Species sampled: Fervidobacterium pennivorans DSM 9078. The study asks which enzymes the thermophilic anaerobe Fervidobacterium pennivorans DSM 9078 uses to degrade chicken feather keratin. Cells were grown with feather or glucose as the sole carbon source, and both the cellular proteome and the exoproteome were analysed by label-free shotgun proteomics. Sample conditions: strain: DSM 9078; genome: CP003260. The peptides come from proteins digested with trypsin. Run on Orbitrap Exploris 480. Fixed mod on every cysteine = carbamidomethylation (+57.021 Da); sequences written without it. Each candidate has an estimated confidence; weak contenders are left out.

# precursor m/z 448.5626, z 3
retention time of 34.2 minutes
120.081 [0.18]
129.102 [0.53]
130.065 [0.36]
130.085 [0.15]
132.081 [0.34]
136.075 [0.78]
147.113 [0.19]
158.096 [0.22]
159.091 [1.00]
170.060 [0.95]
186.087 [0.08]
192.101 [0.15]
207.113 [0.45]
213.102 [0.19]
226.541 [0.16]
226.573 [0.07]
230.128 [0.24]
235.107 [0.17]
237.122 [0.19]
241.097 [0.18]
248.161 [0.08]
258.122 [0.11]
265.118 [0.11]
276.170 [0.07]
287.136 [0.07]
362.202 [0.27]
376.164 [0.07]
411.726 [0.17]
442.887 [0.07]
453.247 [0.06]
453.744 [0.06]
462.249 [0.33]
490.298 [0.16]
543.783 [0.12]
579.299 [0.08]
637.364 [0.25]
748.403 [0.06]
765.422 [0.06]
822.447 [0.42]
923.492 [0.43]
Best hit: WAYTGQFKGGTK
Confidence: 0.99
Also possible: -
Error: -0.8 ppm; Matched intensity: 72%; Protein: ABC-type transport system, periplasmic component/surface lipoprotein (Ferpe_0004, H9U9H4); Order not fixed by the main ion series: none
Peak assignments:
ion	m/z
immonium W	159.091
immonium Y	136.075
y1-H2O	129.102
internal-AY-CO	207.113
y9	923.492
y8	822.447
y9++	462.249
y4	362.202
y6	637.364
a2	230.128
internal-YT-CO	237.122
y1	147.113
immonium F	120.081
y8++	411.726
internal-AY	235.107
y5	490.298
y1-NH3	130.085
y10++	543.783
internal-YT	265.118
b2	258.122
y11++	579.299
internal-GQ	186.087
y2	248.161
internal-FK	276.170
internal-TGQ	287.136
prec-NH3+++	442.887
y7	765.422
y7-NH3	748.403
y9-H2O++ iso1	453.744
y9-H2O++	453.247